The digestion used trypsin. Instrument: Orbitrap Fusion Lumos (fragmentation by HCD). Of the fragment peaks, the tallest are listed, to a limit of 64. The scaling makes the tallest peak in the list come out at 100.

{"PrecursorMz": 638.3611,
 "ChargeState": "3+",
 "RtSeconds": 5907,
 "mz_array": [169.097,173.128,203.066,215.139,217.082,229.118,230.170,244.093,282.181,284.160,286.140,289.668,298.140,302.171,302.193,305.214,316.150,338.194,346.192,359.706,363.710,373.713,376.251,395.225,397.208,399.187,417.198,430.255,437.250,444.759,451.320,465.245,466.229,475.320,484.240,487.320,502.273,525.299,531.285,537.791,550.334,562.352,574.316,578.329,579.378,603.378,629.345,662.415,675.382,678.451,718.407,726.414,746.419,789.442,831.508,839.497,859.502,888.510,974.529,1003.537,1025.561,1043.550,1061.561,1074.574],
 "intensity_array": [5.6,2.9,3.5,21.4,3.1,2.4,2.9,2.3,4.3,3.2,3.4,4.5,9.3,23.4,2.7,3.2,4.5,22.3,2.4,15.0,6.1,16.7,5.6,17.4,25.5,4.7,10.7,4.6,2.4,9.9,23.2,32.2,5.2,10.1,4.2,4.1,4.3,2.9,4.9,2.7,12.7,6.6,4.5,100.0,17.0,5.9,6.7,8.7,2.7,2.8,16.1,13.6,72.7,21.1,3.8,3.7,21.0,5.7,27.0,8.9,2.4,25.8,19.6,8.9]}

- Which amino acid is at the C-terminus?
  K, that is, lysine.

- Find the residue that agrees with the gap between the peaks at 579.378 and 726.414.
  The peaks are 147.036 apart, matching methionine (M) with oxidation with residue mass 147.035.

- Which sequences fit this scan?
  [TMTpro]-AVQDAVDALM[Oxidation]QK[TMTpro] (firm)

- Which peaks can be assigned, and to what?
  451.320 (y1 +K[TMTpro]); 579.378 (y2 +Q); 726.414 (y3 +M[Oxidation]); 363.710 (y3 2+); 839.497 (y4 +L); 1025.561 (y6 +DA); 376.251 (b1 +[TMTpro]-A); 475.320 (b2 +V); 603.378 (b3 +Q); 718.407 (b4 +D); 789.442 (b5 +A); 888.510 (b6 +V); 1003.537 (b7 +D); 1074.574 (b8 +A); 562.352 (y2-NH3); 662.415 (y3-CH4SO); 286.140 (internal DAV); 305.214 (intact tag)

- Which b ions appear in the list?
  b1, b2, b3, b4, b5, b6, b7 and b8.

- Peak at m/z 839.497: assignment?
  Ion y4 is the peak at m/z 839.497: the last 4 residues (LMQK), charge 1+.

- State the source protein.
  Ran GTPase-activating protein 1 (RANGAP1, P46060), residues 489 to 500.